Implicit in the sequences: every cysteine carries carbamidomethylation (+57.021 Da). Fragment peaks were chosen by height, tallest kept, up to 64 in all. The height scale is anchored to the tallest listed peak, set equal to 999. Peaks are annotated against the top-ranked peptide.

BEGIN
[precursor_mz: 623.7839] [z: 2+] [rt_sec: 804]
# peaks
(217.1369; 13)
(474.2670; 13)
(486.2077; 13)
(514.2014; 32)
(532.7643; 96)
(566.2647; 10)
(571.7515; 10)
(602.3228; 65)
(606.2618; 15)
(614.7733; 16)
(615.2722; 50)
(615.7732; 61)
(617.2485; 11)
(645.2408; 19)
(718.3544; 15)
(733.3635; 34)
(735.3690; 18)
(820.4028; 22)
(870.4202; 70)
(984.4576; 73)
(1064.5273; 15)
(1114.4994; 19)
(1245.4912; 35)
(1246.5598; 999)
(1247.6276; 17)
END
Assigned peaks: y4 474.2670, a4 486.2077, b4 514.2014, y9++ 566.2647, y5 602.3228, prec-H2O++ 614.7733, prec-NH3++ 615.2722, prec-NH3++ 13C 615.7732, a5 617.2485, b5 645.2408, y6 733.3635, y7 870.4202, y8 984.4576, y9-NH3 1114.4994, prec 1246.5598
Best candidate: DFNHMQEAVR
Estimated confidence: 99%
Elemental formula: C52H79N17O17S | Error: -2.3 ppm | Share of listed intensity explained: 85% | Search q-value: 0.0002 | Species: Akkermansia muciniphila | Order taken from the database: E7-R10

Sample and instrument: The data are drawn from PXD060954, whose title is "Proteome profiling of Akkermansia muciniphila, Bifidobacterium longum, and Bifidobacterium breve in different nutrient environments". Taxonomy: Akkermansia muciniphila ATCC BAA-835. Sample details: strain: ATCC BAA-835; treatment: monoculture; medium: BHI base medium; material: cell pellet; time: 24 h. Cleaved with trypsin. Acquisition was done on timsTOF Pro.